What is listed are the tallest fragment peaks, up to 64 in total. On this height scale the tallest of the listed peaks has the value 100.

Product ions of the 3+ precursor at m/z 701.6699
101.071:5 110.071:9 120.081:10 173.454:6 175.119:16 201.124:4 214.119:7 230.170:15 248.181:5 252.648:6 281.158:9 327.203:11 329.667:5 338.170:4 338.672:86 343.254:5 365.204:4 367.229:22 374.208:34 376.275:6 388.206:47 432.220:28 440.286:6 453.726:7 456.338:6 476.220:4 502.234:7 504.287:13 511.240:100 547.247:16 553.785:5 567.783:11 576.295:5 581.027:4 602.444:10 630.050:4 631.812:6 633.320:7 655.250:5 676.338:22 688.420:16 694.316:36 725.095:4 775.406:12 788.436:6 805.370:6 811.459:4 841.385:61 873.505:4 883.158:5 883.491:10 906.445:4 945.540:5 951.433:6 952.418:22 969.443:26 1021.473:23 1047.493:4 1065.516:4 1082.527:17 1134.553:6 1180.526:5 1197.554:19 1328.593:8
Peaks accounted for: y1 175.119, y3 432.220, y4 547.247, y5 694.316, y6 841.385, y7 969.443, y8 1082.527, y9 1197.554, y10 1328.593, b1 367.229, b2 504.287, b2++ 252.648, b3++ 281.158, b4 676.338, b4++ 338.672, b5 775.406, b5++ 388.206, b6 906.445, b6++ 453.726, b7 1021.473, b7++ 511.240, b8 1134.553, b8++ 567.783, b9++ 631.812, y7-H2O 951.433, y7-NH3 952.418, y7-H2O++ 476.220, y9-NH3 1180.526, b4-H2O++ 329.667, b7-H2O++ 502.234, imm(Q) 101.071, imm(H) 110.071, imm(F) 120.081, whole tag 230.170
Sequence: [TMT6plex]-HHGDVMDLQFFDQER, very high
Chemical formula: C89[13C]4H136N25[15N]O28S
Error: +1.7 ppm
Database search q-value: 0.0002
Protein: Nucleoporin Nup43 (NUP43, Q8NFH3)
Protein's organism: Homo sapiens
Measured neutral mass: 2101.988 Da

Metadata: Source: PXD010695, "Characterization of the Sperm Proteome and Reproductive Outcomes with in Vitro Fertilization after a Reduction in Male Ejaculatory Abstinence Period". The sample originates from Homo sapiens. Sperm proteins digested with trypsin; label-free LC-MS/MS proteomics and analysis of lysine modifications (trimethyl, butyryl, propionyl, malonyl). Sample conditions: material: sperm from semen; clinical group: normal. Proteins were subjected to digestion with trypsin. Spectra from Orbitrap Fusion, fragmentation method HCD.